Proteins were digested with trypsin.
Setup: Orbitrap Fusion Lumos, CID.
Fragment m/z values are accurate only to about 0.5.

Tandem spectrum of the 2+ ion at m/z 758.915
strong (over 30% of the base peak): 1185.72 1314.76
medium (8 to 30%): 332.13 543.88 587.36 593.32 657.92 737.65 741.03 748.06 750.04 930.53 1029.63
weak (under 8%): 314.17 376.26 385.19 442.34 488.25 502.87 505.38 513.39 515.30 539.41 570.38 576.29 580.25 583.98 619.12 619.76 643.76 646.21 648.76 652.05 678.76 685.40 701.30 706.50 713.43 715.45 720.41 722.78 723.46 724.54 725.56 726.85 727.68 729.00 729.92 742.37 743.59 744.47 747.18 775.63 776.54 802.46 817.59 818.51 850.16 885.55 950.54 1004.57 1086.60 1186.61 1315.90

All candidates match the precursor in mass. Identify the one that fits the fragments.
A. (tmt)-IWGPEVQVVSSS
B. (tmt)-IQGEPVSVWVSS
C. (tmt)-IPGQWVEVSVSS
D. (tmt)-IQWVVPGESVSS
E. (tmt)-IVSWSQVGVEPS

Answer: E
Matched b and y ions per candidate: 0 for A, 0 for B, 1 for C, 0 for D and 11 for E.

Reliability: 99%
Explained peaks: 314.17 = y3-H2O+, 332.13 = y3+, 442.34 = b2+, 488.25 = y5+, 587.36 = y6+, 750.04 = precursor-H2O++, 930.53 = b6+, 1029.63 = b7+, 1086.60 = b8+, 1185.72 = b9+, 1186.61 = b9+ iso1, 1314.76 = b10+, 1315.90 = b10+ iso1